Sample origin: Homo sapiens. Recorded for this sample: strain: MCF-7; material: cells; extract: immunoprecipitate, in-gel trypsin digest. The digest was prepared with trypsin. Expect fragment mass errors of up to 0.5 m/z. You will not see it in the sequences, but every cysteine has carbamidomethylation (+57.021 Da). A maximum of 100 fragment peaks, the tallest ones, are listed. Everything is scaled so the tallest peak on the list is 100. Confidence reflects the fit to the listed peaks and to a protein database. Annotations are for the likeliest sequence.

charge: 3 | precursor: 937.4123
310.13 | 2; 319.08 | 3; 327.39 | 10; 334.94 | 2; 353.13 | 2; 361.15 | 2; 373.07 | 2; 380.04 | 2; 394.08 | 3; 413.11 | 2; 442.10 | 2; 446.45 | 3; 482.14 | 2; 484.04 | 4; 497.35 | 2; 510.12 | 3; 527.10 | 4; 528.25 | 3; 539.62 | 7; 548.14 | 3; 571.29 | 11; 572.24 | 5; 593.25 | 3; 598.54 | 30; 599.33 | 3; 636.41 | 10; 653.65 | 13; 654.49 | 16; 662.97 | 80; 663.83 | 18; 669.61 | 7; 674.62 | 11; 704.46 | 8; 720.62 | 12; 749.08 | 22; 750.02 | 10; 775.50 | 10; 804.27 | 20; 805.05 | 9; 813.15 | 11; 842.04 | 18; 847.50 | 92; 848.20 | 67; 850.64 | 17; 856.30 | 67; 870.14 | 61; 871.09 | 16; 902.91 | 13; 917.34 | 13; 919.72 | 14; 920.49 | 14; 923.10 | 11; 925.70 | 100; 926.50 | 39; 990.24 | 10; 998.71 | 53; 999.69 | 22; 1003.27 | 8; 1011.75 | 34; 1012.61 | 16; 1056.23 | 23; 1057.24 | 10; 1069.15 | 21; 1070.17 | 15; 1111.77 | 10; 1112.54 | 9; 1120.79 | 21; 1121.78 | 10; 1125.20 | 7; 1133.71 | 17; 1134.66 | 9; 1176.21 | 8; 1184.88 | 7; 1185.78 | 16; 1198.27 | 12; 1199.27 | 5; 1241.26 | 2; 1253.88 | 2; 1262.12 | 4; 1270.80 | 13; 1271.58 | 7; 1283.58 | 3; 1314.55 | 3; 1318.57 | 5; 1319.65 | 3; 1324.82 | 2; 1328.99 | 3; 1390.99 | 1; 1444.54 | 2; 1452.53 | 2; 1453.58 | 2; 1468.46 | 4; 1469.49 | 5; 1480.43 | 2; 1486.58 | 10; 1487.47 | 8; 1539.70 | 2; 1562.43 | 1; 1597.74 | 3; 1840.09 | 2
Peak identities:
ion	m/z
y16-18(2+)	925.70
y22(3+)	847.50
y11(2+)	662.97
y15(2+)	870.14
y17(2+)	998.71
y10(2+)	598.54
y18(2+)	1056.23
y13(2+)	749.08
y19(2+)	1120.79
y22(2+)	1270.80
y12(2+)	720.62
b16(2+)	923.10
y14(2+)	813.15
b5	571.29
b13	1486.58
y5(2+)	327.39
y5-17	636.41
y18(3+)	704.46
b13 isotope	1487.47
b23(2+)	1318.57
b13-17	1469.49
b5 isotope	572.24
y8(2+)	484.04
b13-18	1468.46
b11	1314.55
y11	1324.82
b4	442.10
b3-18	310.13
Plausible peptides:
- (+26)-EDGNEEDKENQGDETQGQQPPQRR	likely, 65%